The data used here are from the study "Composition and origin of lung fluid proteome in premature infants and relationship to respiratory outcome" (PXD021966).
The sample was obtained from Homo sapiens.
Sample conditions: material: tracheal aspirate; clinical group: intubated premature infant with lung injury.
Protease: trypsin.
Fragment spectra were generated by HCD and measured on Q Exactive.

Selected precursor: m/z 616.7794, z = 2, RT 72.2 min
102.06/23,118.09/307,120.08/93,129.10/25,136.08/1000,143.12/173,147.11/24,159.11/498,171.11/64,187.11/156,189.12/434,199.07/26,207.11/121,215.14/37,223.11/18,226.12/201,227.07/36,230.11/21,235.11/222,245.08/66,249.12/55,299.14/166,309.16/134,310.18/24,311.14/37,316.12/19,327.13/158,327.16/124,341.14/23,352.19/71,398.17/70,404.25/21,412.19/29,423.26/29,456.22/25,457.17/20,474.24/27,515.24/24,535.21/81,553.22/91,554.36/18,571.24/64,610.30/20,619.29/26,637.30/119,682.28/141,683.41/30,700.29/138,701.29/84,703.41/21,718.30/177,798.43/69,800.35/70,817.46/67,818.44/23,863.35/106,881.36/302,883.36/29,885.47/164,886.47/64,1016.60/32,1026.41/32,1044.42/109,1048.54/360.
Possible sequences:
  EDPQTFYYAV | firm, 99%
PTMs: none | Elemental formula: C58H77N11O19 | Monoisotopic mass: 1231.5397 Da | Precursor error: +3.7 ppm | Backbone bonds with an ion: 6 of 9 | Protein's organism: Homo sapiens | Peptide ends: one end was not made by the enzyme
Fragment annotation:
102.06/23 = a1,118.09/307 = y1,120.08/93 = imm(F),129.10/25 = unknown,136.08/1000 = imm(Y),143.12/173 = unknown,147.11/24 = unknown,159.11/498 = unknown,171.11/64 = y2-H2O,187.11/156 = unknown,189.12/434 = y2,199.07/26 = unknown,207.11/121 = int YA-CO,215.14/37 = unknown,223.11/18 = unknown,226.12/201 = int PQ,227.07/36 = b2-H2O,230.11/21 = int QT,235.11/222 = int YA,245.08/66 = b2,249.12/55 = int TF,299.14/166 = int YY-CO,309.16/134 = int PQT-H2O,310.18/24 = unknown,311.14/37 = int FY,316.12/19 = unknown,327.13/158 = int YY,327.16/124 = int PQT,341.14/23 = int DPQ,352.19/71 = y3,398.17/70 = int YYA,404.25/21 = unknown,412.19/29 = int TFY,423.26/29 = unknown,456.22/25 = unknown,457.17/20 = unknown,474.24/27 = unknown,515.24/24 = y4,535.21/81 = unknown,553.22/91 = b5-H2O,554.36/18 = unknown,571.24/64 = b5,610.30/20 = unknown,619.29/26 = unknown,637.30/119 = int PQTFY,682.28/141 = unknown,683.41/30 = unknown,700.29/138 = b6-H2O,701.29/84 = unknown,703.41/21 = unknown,718.30/177 = b6,798.43/69 = unknown,800.35/70 = int PQTFYY,817.46/67 = unknown,818.44/23 = unknown,863.35/106 = b7-H2O,881.36/302 = b7,883.36/29 = unknown,885.47/164 = unknown,886.47/64 = unknown,1016.60/32 = unknown,1026.41/32 = b8-H2O,1044.42/109 = b8,1048.54/360 = unknown.